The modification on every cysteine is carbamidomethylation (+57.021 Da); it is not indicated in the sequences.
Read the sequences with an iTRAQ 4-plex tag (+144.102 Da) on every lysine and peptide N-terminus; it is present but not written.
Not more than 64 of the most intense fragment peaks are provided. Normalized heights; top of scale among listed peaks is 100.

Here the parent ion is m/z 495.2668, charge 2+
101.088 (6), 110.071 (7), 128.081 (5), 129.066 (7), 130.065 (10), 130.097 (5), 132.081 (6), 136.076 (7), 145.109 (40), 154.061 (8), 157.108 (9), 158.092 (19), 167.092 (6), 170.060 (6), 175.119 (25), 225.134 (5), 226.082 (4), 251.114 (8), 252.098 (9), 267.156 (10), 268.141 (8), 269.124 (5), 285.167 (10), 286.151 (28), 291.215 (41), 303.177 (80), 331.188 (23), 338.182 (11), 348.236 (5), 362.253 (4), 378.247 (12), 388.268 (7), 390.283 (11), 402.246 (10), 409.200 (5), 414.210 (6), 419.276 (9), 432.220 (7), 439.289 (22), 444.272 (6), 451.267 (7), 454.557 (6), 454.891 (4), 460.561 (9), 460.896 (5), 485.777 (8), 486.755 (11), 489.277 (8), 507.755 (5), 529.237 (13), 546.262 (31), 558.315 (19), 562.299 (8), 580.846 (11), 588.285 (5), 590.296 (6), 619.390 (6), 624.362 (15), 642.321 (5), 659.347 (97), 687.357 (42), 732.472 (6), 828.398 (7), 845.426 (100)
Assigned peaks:
175.119 y1
303.177 y2
546.262 y5
659.347 y6
331.188 b1
444.272 b2
687.357 b5
157.108 y1-18
158.092 y1-17
285.167 y2-18
286.151 y2-17
529.237 y5-17
642.321 y6-17
486.755 parent-17(2+)
129.066 int AG
145.109 tag ion
Putative IDs:
1. WIAGDQR 0.65
2. WIADGQR 0.10
3. other 0.25
The order of two neighbouring residues is in doubt.
Neutral mass: 988.519 Da

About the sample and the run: Biological source: Homo sapiens. Sample details: material: brain vessel tissue; groups in itraq mix: control and three intracranial aneurysm subgroups (pooled). The enzyme used for digestion was trypsin. The instrument in this experiment was LTQ Orbitrap; ions were fragmented by HCD.